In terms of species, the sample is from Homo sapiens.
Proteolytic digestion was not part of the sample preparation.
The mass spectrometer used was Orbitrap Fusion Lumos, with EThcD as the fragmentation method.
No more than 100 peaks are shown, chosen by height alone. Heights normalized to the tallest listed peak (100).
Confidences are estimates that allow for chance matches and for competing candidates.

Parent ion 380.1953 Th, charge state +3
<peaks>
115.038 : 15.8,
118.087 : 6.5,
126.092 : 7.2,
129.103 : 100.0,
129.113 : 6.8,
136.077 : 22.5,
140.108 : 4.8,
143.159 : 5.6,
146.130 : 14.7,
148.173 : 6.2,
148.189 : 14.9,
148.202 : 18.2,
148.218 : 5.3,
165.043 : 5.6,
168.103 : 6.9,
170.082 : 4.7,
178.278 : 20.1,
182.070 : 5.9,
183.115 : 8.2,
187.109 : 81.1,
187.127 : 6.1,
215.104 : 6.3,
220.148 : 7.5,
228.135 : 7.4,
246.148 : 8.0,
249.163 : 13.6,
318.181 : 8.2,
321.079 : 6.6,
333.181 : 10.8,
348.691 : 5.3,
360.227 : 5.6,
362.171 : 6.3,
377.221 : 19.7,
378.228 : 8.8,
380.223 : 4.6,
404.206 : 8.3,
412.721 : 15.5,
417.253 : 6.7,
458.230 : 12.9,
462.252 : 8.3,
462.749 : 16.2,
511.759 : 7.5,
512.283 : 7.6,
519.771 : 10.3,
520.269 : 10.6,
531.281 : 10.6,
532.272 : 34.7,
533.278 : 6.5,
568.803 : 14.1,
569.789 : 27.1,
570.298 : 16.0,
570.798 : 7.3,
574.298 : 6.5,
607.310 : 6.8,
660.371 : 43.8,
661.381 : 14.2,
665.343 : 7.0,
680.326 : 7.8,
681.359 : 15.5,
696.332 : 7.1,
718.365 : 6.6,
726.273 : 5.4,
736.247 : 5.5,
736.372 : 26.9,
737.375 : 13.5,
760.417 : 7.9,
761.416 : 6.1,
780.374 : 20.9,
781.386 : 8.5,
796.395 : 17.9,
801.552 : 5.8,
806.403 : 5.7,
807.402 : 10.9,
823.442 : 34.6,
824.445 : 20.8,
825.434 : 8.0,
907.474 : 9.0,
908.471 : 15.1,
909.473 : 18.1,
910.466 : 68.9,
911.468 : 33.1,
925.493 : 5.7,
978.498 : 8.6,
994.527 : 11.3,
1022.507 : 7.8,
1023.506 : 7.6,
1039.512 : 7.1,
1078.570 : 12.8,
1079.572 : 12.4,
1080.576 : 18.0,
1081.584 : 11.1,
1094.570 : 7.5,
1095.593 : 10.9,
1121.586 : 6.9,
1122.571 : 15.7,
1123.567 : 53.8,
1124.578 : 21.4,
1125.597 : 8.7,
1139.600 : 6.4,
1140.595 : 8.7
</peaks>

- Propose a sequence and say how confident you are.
  DVKDGKYSQV
Confidence: 99%

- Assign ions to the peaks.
  187.109 → a2
910.466 → c8
660.371 → c6
532.272 → c5
823.442 → c7
911.468 → c8 isotope
136.077 → immonium Y
780.374 → z7
824.445 → c7 isotope
909.473 → z8+H
796.395 → y7
462.749 → y8++
681.359 → y6
908.471 → z8
458.230 → b4
333.181 → y3
520.269 → c9++ isotope
519.771 → c9++
907.474 → y8-NH3
781.386 → z7+H
246.148 → y2
512.283 → y9++
228.135 → y2-H2O
665.343 → z6
607.310 → y5-NH3
118.087 → y1
533.278 → c5 isotope
215.104 → b2
806.403 → b7
360.227 → c3